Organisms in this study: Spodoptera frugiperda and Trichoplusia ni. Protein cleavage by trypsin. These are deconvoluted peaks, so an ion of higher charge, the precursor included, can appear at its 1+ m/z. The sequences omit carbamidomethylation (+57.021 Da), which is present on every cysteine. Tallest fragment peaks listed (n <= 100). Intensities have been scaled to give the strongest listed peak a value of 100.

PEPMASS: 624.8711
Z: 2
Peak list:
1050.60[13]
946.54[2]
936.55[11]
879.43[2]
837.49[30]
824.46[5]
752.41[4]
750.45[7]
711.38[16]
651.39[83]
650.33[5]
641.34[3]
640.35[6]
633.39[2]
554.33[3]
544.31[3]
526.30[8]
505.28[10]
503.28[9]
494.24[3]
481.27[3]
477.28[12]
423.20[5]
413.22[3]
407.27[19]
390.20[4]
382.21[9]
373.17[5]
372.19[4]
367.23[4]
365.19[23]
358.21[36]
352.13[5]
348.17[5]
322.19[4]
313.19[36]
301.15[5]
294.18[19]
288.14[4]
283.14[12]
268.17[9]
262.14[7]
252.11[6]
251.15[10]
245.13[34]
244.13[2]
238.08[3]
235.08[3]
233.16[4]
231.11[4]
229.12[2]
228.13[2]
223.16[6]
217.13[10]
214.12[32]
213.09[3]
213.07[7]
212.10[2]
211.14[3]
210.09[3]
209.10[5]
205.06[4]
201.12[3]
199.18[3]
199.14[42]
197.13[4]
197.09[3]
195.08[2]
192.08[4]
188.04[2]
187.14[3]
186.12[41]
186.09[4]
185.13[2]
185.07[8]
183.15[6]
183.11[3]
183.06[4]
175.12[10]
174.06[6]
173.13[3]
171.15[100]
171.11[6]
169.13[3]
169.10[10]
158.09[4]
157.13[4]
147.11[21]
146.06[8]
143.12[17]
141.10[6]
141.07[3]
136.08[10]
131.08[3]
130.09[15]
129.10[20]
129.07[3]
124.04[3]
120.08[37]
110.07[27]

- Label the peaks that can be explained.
  147.11 [y1 +K]; 294.18 [y2 +F]; 407.27 [y3 +L]; 554.33 [y4 +F]; 651.39 [y5 +P]; 750.45 [y6 +V]; 837.49 [y7 +S]; 936.55 [y8 +V]; 1050.60 [y9 +N]; 199.14 [b2 +VV]; 313.19 [b3 +N]; 129.10 [y1-H2O]; 130.09 [y1-NH3]; 481.27 [b5-H2O]; 824.46 [b8-H2O]; 171.15 [a2]; 169.13 [int VP-CO]; 186.12 [int VN-CO]; 197.13 [int VP]; 214.12 [int VN]; 217.13 [int PF-CO]; 245.13 [int PF]; 283.14 [int NVS-H2O]; 301.15 [int NVS]; 358.21 [int PFL]; 505.28 [int PFLF]; 120.08 [F immonium]

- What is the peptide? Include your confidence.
  VVNVSVPFLFK
ID confidence: near certain
Could also be: none

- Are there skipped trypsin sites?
  No missed cleavages.